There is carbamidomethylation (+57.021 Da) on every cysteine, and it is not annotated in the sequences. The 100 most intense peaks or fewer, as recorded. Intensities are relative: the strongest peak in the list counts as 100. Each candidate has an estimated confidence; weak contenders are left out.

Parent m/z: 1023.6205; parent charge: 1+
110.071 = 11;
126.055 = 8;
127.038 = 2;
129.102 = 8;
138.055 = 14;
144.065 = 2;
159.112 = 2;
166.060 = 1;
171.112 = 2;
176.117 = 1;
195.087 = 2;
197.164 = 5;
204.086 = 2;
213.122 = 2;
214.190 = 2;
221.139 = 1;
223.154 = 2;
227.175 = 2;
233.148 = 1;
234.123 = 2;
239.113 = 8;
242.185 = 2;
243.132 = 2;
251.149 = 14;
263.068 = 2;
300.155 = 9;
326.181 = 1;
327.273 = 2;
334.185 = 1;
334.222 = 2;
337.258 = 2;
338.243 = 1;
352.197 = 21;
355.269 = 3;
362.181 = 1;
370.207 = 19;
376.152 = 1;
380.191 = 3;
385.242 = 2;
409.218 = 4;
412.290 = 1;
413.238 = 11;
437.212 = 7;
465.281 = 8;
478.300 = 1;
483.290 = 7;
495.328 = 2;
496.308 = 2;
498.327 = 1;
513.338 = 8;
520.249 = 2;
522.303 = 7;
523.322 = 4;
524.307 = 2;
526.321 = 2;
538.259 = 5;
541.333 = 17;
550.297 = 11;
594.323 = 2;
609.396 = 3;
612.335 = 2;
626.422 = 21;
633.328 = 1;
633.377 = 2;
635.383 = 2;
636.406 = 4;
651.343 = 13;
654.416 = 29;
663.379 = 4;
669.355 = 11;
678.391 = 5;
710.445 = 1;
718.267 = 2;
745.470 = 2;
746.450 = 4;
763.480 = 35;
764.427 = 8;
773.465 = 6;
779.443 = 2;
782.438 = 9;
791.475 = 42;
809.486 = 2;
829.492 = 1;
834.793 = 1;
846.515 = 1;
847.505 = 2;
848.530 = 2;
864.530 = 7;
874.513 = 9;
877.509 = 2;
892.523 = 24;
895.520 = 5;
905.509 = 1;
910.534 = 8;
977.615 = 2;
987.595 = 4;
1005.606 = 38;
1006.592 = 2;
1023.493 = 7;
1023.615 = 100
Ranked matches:
1) KLLGELHTL [near certain]
Share of listed intensity explained: 77%; Bonds covered: 8 of 8; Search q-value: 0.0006; From protein: Pericentriolar material 1 protein (PCM1, Q15154)
Identified fragments: 233.148 = y2; 370.207 = y3; 483.290 = y4; 612.335 = y5; 669.355 = y6; 782.438 = y7; 895.520 = y8; 242.185 = b2; 355.269 = b3; 412.290 = b4; 541.333 = b5; 654.416 = b6; 791.475 = b7; 892.523 = b8; 352.197 = y3-H2O; 465.281 = y4-H2O; 594.323 = y5-H2O; 651.343 = y6-H2O; 764.427 = y7-H2O; 877.509 = y8-H2O; 523.322 = b5-H2O; 524.307 = b5-NH3; 636.406 = b6-H2O; 773.465 = b7-H2O; 874.513 = b8-H2O; 214.190 = a2; 327.273 = a3; 513.338 = a5; 626.422 = a6; 763.480 = a7; 864.530 = a8; 1005.606 = precursor-H2O; 1006.592 = precursor-NH3; 1023.615 = precursor; 171.112 = internal LG; 223.154 = internal LH-CO; 227.175 = internal LL; 239.113 = internal HT; 243.132 = internal EL; 251.149 = internal LH; 300.155 = internal LGE; 362.181 = internal ELH-H2O; 380.191 = internal ELH; 413.238 = internal LLGE; 437.212 = internal GELH; 110.071 = H immonium

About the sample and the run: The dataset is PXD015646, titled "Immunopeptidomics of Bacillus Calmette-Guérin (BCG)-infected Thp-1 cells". Conditions of this sample: organism: Homo sapiens infected with Mycobacterium bovis BCG; strain: THP-1; material: macrophage-like cells (PMA-differentiated); treatment: infection with BCG-GFP; extract: HLA class I-bound peptides (W6/32 immunoprecipitation); fraction: pooled even HPLC fractions. Keep in mind that nobody digested this sample with a protease before measuring it. Recorded on Orbitrap Fusion Lumos.